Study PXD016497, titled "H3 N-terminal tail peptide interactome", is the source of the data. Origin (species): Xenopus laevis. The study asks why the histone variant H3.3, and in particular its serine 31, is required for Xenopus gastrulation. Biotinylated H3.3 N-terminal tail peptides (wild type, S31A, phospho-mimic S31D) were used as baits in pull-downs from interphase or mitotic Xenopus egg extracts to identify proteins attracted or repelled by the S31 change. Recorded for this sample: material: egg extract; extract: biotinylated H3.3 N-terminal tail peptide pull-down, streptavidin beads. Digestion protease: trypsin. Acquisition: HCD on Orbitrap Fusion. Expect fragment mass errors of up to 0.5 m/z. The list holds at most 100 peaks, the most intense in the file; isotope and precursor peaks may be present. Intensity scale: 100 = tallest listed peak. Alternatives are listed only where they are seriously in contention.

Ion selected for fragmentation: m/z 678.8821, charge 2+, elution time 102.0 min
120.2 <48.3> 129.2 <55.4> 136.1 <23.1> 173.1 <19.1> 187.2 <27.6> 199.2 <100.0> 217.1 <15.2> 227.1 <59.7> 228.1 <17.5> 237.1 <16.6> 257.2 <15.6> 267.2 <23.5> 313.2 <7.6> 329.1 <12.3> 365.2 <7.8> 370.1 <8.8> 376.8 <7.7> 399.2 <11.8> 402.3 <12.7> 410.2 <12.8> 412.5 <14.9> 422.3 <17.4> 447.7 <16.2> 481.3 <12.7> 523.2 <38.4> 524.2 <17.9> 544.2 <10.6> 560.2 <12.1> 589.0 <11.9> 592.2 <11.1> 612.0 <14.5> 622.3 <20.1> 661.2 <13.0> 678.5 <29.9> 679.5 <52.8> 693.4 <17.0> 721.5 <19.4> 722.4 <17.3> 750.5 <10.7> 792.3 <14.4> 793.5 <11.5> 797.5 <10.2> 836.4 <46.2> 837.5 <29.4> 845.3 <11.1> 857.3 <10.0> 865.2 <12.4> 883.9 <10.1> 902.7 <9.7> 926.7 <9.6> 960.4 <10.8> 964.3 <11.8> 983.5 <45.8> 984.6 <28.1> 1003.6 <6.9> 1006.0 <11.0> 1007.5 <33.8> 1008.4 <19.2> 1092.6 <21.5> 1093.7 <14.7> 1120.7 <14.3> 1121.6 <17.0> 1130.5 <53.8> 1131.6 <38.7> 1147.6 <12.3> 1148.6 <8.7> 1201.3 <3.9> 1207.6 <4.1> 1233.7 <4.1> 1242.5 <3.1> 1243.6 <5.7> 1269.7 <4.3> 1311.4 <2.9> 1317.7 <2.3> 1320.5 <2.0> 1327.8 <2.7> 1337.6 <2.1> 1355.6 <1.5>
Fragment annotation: 120.2 is Imm-F; 129.2 is y1-H2O; 199.2 is a2; 227.1 is b2; 257.2 is y2-H2O; 422.3 is y3; 523.2 is y4; 524.2 is y4 isotope; 622.3 is y5; 721.5 is y6; 836.4 is y7; 837.5 is y7 isotope; 983.5 is y8; 984.6 is y8 isotope; 1130.5 is y9; 1131.6 is y9 isotope; 1243.6 is y10
Matches:
* LLFFDVVTFQK	0.99
Theoretical neutral mass: 1355.7489 Da
Intensity explained: 45%
Backbone bonds with an ion: 8 of 10
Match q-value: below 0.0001
Order not fixed by the main ion series: F9-K11